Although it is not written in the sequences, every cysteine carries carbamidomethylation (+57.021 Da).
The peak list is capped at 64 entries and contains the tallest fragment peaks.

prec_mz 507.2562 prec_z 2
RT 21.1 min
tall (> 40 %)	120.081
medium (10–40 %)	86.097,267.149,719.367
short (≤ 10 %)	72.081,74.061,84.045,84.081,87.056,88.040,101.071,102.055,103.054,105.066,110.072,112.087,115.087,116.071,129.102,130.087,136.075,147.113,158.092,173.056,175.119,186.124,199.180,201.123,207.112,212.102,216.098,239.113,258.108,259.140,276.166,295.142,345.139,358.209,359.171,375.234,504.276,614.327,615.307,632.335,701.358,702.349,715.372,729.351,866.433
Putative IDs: {"FFSQEVTR": 0.99}
Calculated mass: 1012.4978 Da
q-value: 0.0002
Protein match: isoleucine--tRNA ligase (PF3D7_1332900, Q8IDZ9)
Protein positions: 845-852
Taxon: Plasmodium falciparum
Measured neutral mass: 1012.498 Da
Interpreted peaks: 175.119 [y1], 276.166 [y2], 375.234 [y3], 504.276 [y4], 632.335 [y5], 719.367 [y6], 866.433 [y7], 295.142 [b2], 158.092 [y1-NH3], 259.140 [y2-NH3], 358.209 [y3-NH3], 614.327 [y5-H2O], 615.307 [y5-NH3], 701.358 [y6-H2O], 267.149 [a2], 201.123 [internal-VT], 216.098 [internal-SQ], 258.108 [internal-QE], 345.139 [internal-SQE], 72.081 [imm(V)], 74.061 [imm(T)], 84.045 [imm(E-H2O)], 101.071 [imm(Q)], 102.055 [imm(E)], 112.087 [imm(R-NH3)], 120.081 [imm(F)]

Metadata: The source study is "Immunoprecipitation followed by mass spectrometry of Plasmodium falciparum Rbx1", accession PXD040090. The biological source of the sample is Plasmodium falciparum 3D7. Digestion: trypsin. Setup: Q Exactive HF, HCD.